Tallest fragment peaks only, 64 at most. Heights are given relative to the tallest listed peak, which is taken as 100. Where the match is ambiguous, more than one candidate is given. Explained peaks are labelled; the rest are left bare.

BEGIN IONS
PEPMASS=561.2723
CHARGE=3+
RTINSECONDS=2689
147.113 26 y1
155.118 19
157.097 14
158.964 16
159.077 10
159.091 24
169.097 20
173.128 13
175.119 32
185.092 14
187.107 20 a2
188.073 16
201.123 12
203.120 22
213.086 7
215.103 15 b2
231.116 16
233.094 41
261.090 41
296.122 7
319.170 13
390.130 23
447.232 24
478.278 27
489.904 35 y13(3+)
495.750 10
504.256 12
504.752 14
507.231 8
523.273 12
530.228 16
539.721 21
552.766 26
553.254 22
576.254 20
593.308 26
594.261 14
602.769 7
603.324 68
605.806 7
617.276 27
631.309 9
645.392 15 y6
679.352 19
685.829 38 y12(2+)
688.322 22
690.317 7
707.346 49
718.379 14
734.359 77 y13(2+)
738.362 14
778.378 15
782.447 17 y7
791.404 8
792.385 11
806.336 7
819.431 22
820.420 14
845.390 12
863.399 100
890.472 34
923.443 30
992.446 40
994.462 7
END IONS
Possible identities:
1) VDPSEDQEHLQGTVK | probable
Theoretical neutral mass: 1680.7955 Da
Precursor mass error: -0.3 ppm
Intensity explained: 17%
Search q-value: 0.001
Order not shown by the fragments: V1-D2, S4-E8, L10-V14

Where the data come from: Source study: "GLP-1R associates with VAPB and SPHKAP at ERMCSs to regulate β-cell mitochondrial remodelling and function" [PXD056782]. The biological source of the sample is Rattus norvegicus. The sample: material: beta cell line (insulinoma cells); extract: anti-FLAG co-immunoprecipitate, on-bead tryptic digest. The enzyme used for digestion was trypsin. The instrument in this experiment was Q Exactive; ions were fragmented by HCD.